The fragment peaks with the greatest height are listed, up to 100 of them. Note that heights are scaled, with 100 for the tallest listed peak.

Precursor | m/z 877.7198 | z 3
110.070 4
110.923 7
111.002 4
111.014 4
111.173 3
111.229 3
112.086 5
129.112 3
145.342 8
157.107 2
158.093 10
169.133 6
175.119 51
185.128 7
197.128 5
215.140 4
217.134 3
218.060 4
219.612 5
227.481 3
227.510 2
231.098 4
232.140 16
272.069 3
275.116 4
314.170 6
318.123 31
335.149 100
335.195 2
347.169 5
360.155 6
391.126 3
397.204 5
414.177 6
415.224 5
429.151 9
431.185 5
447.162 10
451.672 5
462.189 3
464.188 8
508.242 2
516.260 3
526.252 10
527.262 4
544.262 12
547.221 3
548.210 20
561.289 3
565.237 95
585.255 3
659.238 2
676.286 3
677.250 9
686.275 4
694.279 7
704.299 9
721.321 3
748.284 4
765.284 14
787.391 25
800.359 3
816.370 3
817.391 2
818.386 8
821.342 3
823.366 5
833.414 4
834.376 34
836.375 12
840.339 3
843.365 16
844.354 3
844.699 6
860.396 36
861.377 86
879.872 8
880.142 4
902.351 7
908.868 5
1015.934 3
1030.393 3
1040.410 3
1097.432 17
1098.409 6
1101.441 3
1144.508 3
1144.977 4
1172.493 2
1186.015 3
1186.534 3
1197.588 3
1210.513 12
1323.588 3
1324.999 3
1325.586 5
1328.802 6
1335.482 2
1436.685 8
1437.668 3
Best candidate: VPFDAATLHTSTAM[Oxidation]AAQHGMDDDGR (prob. 99%)
Modified residues: oxidation on M14
Formula: C108H167N33O40S2
Calculated monoisotopic mass: 2630.1489 Da
Error: -4.3 ppm
Matched intensity: 17%
Bond coverage: 16 of 24
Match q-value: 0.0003
Protein: Gelsolin (GSN, Q3SX14)
Location: 369-393
Protein's organism: Bos taurus
Neutral mass: 2630.138 Da
Fragment ions: 110.070: immonium H; 112.086: immonium R-NH3; 129.112: immonium R; 157.107: y1-H2O; 158.093: y1-NH3; 169.133: a2; 175.119: y1; 197.128: b2; 232.140: y2; 347.169: y3; 451.672: y8^2; 462.189: y4; 527.262: b10^2; 765.284: y7; 840.339: y16^2; 844.699: y24^3; 902.351: y8; 908.868: y17^2; 1015.934: y19^2; 1030.393: y9; 1101.441: y10; 1144.508: y22^2; 1172.493: y11

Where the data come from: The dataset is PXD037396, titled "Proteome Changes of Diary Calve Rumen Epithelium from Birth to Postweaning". Sample organism: Bos taurus. Conditions of this sample: strain: Holstein; material: rumen epithelium. Proteolysis: trypsin. Acquisition: HCD on Q Exactive HF.